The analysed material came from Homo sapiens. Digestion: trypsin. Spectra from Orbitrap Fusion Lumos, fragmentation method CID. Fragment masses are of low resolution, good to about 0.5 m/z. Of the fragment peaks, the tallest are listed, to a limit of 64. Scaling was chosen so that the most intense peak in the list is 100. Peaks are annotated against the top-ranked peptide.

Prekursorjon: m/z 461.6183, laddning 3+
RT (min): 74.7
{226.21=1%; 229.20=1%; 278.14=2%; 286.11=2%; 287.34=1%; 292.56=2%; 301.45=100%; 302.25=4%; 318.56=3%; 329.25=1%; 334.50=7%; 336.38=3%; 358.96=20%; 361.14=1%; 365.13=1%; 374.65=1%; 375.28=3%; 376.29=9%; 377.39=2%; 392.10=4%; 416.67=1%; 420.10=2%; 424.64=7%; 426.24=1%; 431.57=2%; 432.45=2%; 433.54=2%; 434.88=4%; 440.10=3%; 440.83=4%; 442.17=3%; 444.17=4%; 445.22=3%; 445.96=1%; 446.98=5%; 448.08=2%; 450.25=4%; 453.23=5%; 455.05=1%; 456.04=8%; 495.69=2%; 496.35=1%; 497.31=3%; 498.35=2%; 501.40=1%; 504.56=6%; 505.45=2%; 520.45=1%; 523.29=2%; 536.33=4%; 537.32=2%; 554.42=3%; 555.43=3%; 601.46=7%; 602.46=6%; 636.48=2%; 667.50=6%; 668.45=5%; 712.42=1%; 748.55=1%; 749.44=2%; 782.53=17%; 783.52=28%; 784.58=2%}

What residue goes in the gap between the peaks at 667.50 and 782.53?
The gap comes to 115.03. The residue that fits is aspartate (D), residue mass 115.03.

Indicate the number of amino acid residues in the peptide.
The peptide has 9 residues.

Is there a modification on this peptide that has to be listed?
Yes (a TMT 6/10/11-plex tag on the N-terminus and a TMT 6/10/11-plex tag on K9).

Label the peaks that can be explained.
376.29  y1 +K[+229.1629]
601.46  y3 +PQ
301.45  y3^2
358.96  y4^2 +D
497.31  b3 +[+229.1629]-GPL
554.42  b4 +G
667.50  b5 +I
782.53  b6 +D
377.39  y1 13C

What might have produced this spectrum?
[+229.1629]-GPLGIDPQK[+229.1629] (confidence 0.99)

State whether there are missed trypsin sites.
None.

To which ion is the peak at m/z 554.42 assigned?
The ion observed at m/z 554.42 is b4. It represents the first 4 residues (GPLG), charge 1+.

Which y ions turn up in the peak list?
y1, y3 and y4.

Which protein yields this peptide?
Serine/threonine-protein kinase MRCK alpha (CDC42BPA, Q5VT25), residues 1071 to 1079.